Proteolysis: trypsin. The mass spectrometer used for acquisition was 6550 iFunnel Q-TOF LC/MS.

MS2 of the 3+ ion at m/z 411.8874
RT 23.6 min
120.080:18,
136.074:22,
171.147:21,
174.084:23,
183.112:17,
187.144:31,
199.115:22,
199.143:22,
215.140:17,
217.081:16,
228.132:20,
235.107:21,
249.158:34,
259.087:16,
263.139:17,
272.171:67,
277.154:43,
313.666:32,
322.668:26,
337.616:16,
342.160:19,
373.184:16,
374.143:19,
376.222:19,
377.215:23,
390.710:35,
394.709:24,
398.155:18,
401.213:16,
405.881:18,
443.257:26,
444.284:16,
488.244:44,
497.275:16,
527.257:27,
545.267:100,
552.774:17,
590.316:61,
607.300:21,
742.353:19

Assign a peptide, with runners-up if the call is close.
{"IYVVDVGSEPR": 0.99}

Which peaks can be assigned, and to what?
136.074 (imm. Y) | 171.147 (int(VV-CO)) | 199.143 (int(VV)) | 217.081 (int(SE)) | 249.158 (a2) | 263.139 (int(YV)) | 272.171 (y2) | 277.154 (b2) | 313.666 (y6-H2O 2+) | 322.668 (y6 2+) | 376.222 (b3) | 401.213 (y3) | 405.881 (prec-H2O 3+) | 488.244 (y4) | 527.257 (y5-H2O) | 545.267 (y5) | 590.316 (b5)